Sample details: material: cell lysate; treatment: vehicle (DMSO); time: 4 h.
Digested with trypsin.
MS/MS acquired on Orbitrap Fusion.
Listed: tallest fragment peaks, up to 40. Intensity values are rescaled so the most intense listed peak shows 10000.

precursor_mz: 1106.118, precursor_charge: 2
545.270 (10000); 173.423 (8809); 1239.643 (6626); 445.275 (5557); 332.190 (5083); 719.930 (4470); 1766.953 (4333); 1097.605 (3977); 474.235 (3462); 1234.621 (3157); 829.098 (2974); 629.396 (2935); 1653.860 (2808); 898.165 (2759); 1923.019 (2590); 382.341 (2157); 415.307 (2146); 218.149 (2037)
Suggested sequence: [+27.9949]-FLGQAVENPVRPFVAILGGAK, 0.40
Matched peaks: y2 = 218.149 | y4 = 332.190 | y5 = 445.275 | b4 = 474.235 | b5 = 545.270 | y7 = 629.396 | y14++ = 719.930 | precursor-NH3++ = 1097.605 | b11 = 1239.643 | b15 = 1653.860 | b16 = 1766.953